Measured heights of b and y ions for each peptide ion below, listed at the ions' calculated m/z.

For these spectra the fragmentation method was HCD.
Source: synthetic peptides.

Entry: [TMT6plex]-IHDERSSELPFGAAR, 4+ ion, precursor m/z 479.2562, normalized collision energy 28
175.119=0.03 [y(1)] | 246.156=0.02 [y(2)] | 309.672=0.42 [y(6)++] | 317.193=0.03 [y(3)]
343.254=0.02 [b(1)] | 374.215=0.48 [y(4)] | 395.202=0.13 [b(8)+++] | 432.896=0.11 [b(9)+++]
465.247=0.03 [b(10)+++] | 521.283=0.36 [y(5)] | 527.778=0.02 [b(7)++] | 592.299=0.94 [b(8)++]
595.340=0.08 [b(3)] | 618.336=0.23 [y(6)] | 648.841=1.00 [b(9)++]

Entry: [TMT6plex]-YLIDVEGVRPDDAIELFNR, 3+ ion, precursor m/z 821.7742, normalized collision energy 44
175.119=0.54 [y(1)] | 289.162=0.08 [y(2)] | 393.234=0.65 [b(1)] | 436.230=0.10 [y(3)]
506.318=0.51 [b(2)] | 549.314=0.32 [y(4)] | 595.296=0.02 [y(10)++] | 619.402=0.19 [b(3)]
637.869=0.05 [b(9)++] | 678.357=0.09 [y(5)] | 734.429=1.00 [b(4)] | 743.909=0.09 [b(11)++]
751.392=0.08 [y(13)++] | 791.441=0.07 [y(6)] | 801.422=0.30 [b(12)++] | 833.497=0.17 [b(5)]
836.941=0.10 [b(13)++] | 862.478=0.45 [y(7)] | 865.447=0.09 [y(15)++] | 893.483=0.05 [b(14)++]
958.004=0.05 [b(15)++] | 962.540=0.12 [b(6)] | 977.505=0.23 [y(8)] | 979.503=0.05 [y(17)++]
1019.561=0.15 [b(7)] | 1092.532=0.07 [y(9)] | 1118.630=0.05 [b(8)] | 1189.585=0.31 [y(10)]
1486.810=0.02 [b(11)] | 1601.837=0.02 [b(12)]

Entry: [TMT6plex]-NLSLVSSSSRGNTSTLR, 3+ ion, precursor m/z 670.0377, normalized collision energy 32
175.119=1.00 [y(1)] | 288.203=0.09 [y(2)] | 344.213=0.40 [b(1)] | 389.251=0.05 [y(3)]
457.297=0.30 [b(2)] | 476.283=0.10 [y(4)] | 496.268=0.05 [y(9)++] | 539.784=0.04 [y(10)++]
544.329=0.66 [b(3)] | 577.330=0.09 [y(5)] | 583.300=0.06 [y(11)++] | 626.816=0.07 [y(12)++]
630.859=0.06 [b(10)++] | 657.413=0.87 [b(4)] | 676.350=0.07 [y(13)++] | 691.373=0.09 [y(6)]
716.391=0.07 [b(12)++] | 732.892=0.04 [y(14)++] | 748.395=0.45 [y(7)] | 756.482=0.32 [b(5)]
766.915=0.03 [b(13)++] | 776.408=0.18 [y(15)++] | 810.431=0.19 [b(14)++] | 832.950=0.17 [y(16)++]
843.514=0.11 [b(6)] | 860.955=0.21 [b(15)++] | 904.496=0.11 [y(8)] | 917.497=0.28 [b(16)++]
930.546=0.05 [b(7)]